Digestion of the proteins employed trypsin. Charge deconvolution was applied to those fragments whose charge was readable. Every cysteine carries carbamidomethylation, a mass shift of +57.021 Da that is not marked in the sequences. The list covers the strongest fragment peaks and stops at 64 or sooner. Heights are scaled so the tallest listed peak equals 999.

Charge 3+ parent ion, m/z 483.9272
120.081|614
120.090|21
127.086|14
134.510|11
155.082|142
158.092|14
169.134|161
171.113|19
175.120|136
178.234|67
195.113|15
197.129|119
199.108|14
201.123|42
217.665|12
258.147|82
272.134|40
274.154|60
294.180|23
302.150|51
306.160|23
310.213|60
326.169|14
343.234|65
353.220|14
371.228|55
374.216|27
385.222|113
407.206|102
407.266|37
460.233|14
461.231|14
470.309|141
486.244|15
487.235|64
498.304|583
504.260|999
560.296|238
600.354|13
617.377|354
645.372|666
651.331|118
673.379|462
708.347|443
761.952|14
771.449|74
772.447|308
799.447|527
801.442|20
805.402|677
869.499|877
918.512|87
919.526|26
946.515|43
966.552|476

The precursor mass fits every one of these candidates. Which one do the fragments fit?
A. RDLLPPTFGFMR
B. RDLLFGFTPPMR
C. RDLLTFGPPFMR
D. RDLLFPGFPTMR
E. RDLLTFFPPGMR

RDLLFPGFPTMR, candidate D. The b and y ion matches total 5 for A, 7 for B, 5 for C, 14 for D and 6 for E.

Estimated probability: 0.99
Assignments: y4 (504.260), y7 (805.402), b5 (645.372), Imm-F (120.081), b4 (498.304), b7 (799.447), y6 (708.347), a5 (617.377), internal PG (155.082), a4 (470.309), y1 (175.120), y5 (651.331), b3 (385.222), y3 (407.206), a7 (771.449), y4-NH3 (487.235), internal FPG (302.150), b8 (946.515), b2 (272.134), y2 (306.160), internal PT-CO (171.113), y4-H2O (486.244), internal PG-CO (127.086), y5 2+ (326.169), internal PT (199.108), y1-NH3 (158.092)